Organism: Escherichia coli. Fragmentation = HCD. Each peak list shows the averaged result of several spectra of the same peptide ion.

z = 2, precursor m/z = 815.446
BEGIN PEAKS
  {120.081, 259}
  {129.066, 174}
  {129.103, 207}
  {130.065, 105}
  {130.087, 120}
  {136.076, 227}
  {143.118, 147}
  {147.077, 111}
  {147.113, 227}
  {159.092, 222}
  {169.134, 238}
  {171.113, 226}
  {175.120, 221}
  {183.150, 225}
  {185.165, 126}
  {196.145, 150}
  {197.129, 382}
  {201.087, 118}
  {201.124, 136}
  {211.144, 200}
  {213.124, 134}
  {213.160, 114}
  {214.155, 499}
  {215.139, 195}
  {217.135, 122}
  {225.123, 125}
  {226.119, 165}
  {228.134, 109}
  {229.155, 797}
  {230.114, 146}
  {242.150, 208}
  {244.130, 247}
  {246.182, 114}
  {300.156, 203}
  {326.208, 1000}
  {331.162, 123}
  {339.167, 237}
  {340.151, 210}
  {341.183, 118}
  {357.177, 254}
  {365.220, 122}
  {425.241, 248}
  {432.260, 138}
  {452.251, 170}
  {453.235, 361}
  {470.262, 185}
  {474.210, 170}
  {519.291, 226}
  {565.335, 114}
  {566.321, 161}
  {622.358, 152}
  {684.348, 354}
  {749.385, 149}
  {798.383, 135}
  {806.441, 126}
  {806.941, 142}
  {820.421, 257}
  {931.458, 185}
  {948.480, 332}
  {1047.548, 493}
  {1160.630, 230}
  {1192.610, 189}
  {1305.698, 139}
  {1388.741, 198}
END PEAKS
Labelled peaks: 147.113 is y1 +K; 246.182 is y2 +V; 432.260 is y3 +W; 519.291 is y4 +S; 749.385 is y6 +TE; 820.421 is y7 +A; 948.480 is y8 +Q; 1047.548 is y9 +V; 1160.630 is y10 +L; 1388.741 is y12 +DL; 242.150 is b2 +QI; 357.177 is b3 +D; 470.262 is b4 +L; 129.103 is y1-H2O; 130.087 is y1-NH3; 229.155 is y2-NH3; 931.458 is y8-NH3; 225.123 is b2-NH3; 339.167 is b3-H2O; 340.151 is b3-NH3; 452.251 is b4-H2O; 453.235 is b4-NH3; 565.335 is b5-H2O; 566.321 is b5-NH3; 214.155 is a2; 806.441 is p-H2O²⁺; 806.941 is p-NH3²⁺; 185.165 is internal LV-CO; 213.160 is internal LV; 228.134 is internal VQ; 159.092 is imm(W)
Best candidate: QIDLLVQATESWVK (0.99)
Chemical formula: C74H120N18O23; Bond coverage: 11 of 13; Source protein: Cyclic di-GMP-binding protein (bcsB, P37652); Taxon: Escherichia coli; Residues the ladder does not order: Q1-I2, T9-E10